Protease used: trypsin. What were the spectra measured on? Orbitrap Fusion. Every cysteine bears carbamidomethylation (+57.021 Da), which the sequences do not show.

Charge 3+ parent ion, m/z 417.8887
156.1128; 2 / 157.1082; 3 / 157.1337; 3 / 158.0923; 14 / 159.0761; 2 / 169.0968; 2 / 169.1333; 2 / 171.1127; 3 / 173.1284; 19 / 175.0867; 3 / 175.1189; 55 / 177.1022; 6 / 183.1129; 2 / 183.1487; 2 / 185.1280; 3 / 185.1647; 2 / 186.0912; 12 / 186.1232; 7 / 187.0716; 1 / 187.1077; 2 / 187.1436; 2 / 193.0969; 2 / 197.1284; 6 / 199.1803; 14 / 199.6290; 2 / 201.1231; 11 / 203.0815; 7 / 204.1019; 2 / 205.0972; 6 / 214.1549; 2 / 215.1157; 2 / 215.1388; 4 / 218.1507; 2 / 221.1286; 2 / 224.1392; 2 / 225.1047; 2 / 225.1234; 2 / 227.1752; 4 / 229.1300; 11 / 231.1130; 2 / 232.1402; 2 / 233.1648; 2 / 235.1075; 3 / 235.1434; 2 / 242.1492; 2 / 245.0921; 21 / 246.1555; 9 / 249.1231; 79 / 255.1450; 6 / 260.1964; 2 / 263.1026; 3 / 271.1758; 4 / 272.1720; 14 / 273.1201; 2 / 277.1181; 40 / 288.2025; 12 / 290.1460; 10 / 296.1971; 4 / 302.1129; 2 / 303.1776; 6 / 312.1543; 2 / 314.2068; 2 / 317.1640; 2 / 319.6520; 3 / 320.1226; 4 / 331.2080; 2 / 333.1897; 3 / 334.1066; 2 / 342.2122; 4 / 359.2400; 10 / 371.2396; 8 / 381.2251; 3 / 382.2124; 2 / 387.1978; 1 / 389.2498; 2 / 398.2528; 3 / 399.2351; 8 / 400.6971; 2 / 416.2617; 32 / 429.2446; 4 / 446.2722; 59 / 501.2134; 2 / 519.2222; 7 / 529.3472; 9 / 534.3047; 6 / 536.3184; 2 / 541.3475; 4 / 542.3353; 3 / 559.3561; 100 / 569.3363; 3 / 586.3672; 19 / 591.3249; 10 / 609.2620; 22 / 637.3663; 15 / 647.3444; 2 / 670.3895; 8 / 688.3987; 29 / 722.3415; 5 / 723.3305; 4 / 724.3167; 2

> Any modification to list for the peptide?
No, none.

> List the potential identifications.
#1 GKMSDFGLQLR, 99%

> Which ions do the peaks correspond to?
y1 (175.12); y2 (288.20); y3 (416.26); y4 (529.35); y5 (586.37); b2 (186.12); b3 (317.16); b5 (519.22); y1-H2O (157.11); y1-NH3 (158.09); y2-NH3 (271.18); y3-H2O (398.25); y3-NH3 (399.24); y5-NH3 (569.34); b2-NH3 (169.10); b5-H2O (501.21); internal-DFG (320.12); internal-MSD (334.11)
Likely co-fragmented peptide: FEISLAR, charge 2, m/z 418.24; its peaks: y2 (246.16); b2 (277.12); y3 (359.24); y4 (446.27); y5 (559.36); y6 (688.40)